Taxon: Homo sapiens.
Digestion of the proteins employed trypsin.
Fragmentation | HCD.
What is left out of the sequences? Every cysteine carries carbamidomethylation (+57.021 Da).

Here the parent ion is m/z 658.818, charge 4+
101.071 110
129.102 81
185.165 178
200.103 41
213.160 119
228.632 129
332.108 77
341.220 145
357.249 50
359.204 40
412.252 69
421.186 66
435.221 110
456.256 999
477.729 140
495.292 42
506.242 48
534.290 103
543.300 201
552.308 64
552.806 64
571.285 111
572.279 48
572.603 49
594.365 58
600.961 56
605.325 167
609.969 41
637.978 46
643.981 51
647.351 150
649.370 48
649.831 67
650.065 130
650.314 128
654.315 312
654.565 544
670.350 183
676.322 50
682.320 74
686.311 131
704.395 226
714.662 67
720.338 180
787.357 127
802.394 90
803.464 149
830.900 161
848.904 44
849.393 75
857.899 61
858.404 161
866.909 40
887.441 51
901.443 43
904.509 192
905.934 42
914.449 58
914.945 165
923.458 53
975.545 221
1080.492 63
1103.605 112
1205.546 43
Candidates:
* QEKDKDDLGPDRFSTLTDDPSPR (strong, 90%)
Mods: none | Monoisotopic mass: 2631.2413 Da | Species: Homo sapiens
Explained peaks: 359.204 is y3; 456.256 is y4; 228.632 is y4^2; 571.285 is y5; 686.311 is y6; 787.357 is y7; 802.394 is y14^2; 830.900 is y15^2; 887.441 is y16^2; 866.909 is b15^2; 923.458 is b16^2; 421.186 is b7-18^2; 477.729 is b8-18^2; 506.242 is b9-18^2; 857.899 is b15-18^2; 858.404 is b15-17^2; 914.449 is b16-18^2; 914.945 is b16-17^2; 1080.492 is b19-17^2; 101.071 is a1; 654.315 is p-18^4; 654.565 is p-17^4; 332.108 is internal-TDD